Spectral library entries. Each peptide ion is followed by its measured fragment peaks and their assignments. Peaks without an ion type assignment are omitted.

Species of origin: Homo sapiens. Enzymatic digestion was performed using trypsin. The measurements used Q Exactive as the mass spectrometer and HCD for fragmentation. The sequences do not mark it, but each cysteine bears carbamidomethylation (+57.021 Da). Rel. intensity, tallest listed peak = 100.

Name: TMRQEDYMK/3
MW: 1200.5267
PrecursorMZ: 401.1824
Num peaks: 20
84.045 51 E-H2O immonium
84.081 82 K-NH3 immonium
101.071 17 Q immonium
102.055 28 E immonium
104.053 56 M immonium
129.102 100 y(1)-H2O
130.086 62 y(1)-NH3
136.076 88 Y immonium
147.113 79 y(1)
205.100 25 a(2)
278.153 26 y(2)
389.198 6 b(3)
441.216 23 y(3)
476.717 8 y(7)-NH3 2+
485.226 30 y(7) 2+
529.236 29 int. RQED
542.233 13 y(8)-NH3 2+
550.746 43 y(8) 2+
556.241 10 y(4)
761.323 16 b(6)
Reliability: confident